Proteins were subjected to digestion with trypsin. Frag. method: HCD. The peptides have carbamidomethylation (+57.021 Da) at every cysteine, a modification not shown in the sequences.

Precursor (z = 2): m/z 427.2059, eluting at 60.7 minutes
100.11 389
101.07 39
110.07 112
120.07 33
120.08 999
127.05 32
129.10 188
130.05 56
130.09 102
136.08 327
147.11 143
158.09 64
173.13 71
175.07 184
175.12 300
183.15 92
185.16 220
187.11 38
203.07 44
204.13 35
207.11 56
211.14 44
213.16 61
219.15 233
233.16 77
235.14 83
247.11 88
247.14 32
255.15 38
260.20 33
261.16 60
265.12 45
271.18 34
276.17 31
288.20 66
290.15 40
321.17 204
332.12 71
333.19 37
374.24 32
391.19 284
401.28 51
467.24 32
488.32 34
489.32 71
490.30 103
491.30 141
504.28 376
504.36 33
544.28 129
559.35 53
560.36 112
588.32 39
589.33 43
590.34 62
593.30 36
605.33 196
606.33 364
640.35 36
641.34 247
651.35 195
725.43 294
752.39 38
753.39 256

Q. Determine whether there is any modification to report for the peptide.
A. No modification to report.

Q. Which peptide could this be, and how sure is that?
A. DSFLTDR
Confidence: almost certain, 99%

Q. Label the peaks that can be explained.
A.
* 120.08 = imm F
* 504.28 = y4
* 175.12 = y1
* 391.19 = y3
* 651.35 = y5
* 175.07 = a2
* 332.12 = b3-H2O
* 158.09 = y1-NH3
* 203.07 = b2
* 290.15 = y2

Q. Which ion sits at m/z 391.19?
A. m/z 391.19 = y3; the last 3 residues (TDR), charge 1+.

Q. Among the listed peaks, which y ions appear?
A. y1, y2, y3, y4 and y5.